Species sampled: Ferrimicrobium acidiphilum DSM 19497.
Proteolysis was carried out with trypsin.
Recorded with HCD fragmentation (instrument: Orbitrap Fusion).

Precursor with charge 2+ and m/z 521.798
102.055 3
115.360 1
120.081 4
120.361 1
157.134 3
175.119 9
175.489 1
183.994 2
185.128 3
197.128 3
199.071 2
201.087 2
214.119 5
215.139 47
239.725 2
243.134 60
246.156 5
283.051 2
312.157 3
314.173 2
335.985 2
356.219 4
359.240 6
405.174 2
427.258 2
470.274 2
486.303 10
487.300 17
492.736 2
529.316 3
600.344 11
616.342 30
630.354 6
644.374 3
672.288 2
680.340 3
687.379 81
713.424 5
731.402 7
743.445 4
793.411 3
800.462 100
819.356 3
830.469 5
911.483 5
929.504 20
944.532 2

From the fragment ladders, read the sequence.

Neutral precursor mass: 1041.581 Da, from m/z 521.798 at charge 2+.

y-ion ladder, read starting at the C-terminus, from H2O plus a proton (19.018):
y1 175.119: +156.101 = R
y2 246.156: +71.037 = A
y3 359.240: +113.084 = L/I
y4 487.300: +128.060 = Q
y5 616.342: +129.042 = E
y6 687.379: +71.037 = A
y7 800.462: +113.083 = L/I
y8 929.504: +129.042 = E
Final y -> MH+: 113.08 = L/I

b fragments, read from the N-terminus, starting with one proton (1.007):
b2 243.134: +242.127 = a gap (could be E + L/I, or K + N, in either order)
b3 356.219: +113.085 = L/I
b4 427.258: +71.039 = A

Matched peptide: LEIAEQLAR. Calculated mass: 1041.582 Da. The ladders do not distinguish L from I.

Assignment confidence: very high
Ions assigned:
175.119 → y(1)
246.156 → y(2)
359.240 → y(3)
487.300 → y(4)
616.342 → y(5)
687.379 → y(6)
800.462 → y(7)
929.504 → y(8)
243.134 → b(2)
356.219 → b(3)
427.258 → b(4)
470.274 → y(4)-17
215.139 → a(2)
157.134 → int. IA-28
185.128 → int. IA
201.087 → int. AE
314.173 → int. EIA
102.055 → immonium E